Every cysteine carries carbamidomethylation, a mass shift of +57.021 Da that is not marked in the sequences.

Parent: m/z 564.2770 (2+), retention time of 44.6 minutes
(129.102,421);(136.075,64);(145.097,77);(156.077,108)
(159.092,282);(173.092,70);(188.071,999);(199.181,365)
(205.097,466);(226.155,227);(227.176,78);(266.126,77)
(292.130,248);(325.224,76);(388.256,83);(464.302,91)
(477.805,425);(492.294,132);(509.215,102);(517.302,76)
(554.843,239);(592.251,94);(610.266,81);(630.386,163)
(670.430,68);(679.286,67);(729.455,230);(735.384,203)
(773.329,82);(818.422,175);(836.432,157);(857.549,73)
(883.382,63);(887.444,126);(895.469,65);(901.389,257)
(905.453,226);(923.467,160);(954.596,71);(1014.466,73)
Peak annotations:
| m/z | ion |
|---|---|
| 205.097 | y1 |
| 199.181 | a2 |
| 159.092 | imm. W |
| 901.389 | y9 |
| 292.130 | y2 |
| 905.453 | b10-H2O |
| 735.384 | b8 |
| 818.422 | b9-H2O |
| 923.467 | b10 |
| 836.432 | b9 |
| 492.294 | b5 |
| 464.302 | a5 |
| 773.329 | y7 |
| 227.176 | b2 |
| 266.126 | internal-GAH |
| 1014.466 | y10 |
| 895.469 | a10 |
| 883.382 | y9-H2O |
Peptide call: IIGAHGGETSW (very strong)
Formula: C50H74N14O16 | Monoisotopic mass: 1126.5407 Da | Precursor error: -1.1 ppm | Intensity explained: 45% | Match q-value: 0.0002 | Protein match: Myelin and lymphocyte protein (MAL, P21145) | Precursor neutral mass: 1126.539 Da

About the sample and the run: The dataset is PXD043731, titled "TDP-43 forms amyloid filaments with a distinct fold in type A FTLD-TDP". Biological source: Homo sapiens. Proteolysis was carried out with chymotrypsin. Acquired on Orbitrap Eclipse with HCD.